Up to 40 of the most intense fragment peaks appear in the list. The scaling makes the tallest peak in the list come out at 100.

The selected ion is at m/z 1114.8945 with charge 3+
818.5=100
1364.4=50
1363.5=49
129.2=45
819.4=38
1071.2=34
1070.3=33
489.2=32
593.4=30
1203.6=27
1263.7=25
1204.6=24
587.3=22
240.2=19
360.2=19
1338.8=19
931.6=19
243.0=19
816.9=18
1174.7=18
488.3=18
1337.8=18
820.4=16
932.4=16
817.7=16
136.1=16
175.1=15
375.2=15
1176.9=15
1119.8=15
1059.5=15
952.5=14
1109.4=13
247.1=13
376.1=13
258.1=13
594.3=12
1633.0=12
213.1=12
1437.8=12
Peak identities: 136.1 imm. Y | 175.1 y(1) | 247.1 b(2) | 360.2 b(3) | 489.2 b(4) | 593.4 y(5) | 594.3 y(5) 13C | 816.9 y(14)++ | 818.5 y(7) | 819.4 y(7) 13C | 931.6 y(8) | 1059.5 y(9) | 1070.3 y(18)++ | 1071.2 y(27)+++ | 1119.8 y(19)++ | 1174.7 y(10) | 1203.6 b(10) | 1204.6 b(10) 13C | 1337.8 y(11) | 1363.5 y(23)++ | 1633.0 y(14)
Sequences that fit:
1. MDLEKPNYIVPDYMPVVYDKLPQPPSHR as its M+1 isotope (very likely, 85%)
Mods: none
Monoisotopic mass: 3340.6624 Da
Backbone bonds with an ion: 15 of 27
Protein match: Cytoplasmic dynein 1 heavy chain 1 (DYNC1H1, Q14204)
Protein positions: 3113-3140
Organism: Homo sapiens

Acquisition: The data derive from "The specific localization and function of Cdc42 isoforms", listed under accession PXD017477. The material is from Homo sapiens. Conditions of this sample: strain: HEK; material: cell lysate; extract: GFP-Trap immunoprecipitation, on-bead trypsin/LysC digest; time: 2 days after transfection. Protein cleavage by trypsin. Which instrument and fragmentation? Orbitrap Fusion and HCD. Fragment tolerance: 0.5 m/z.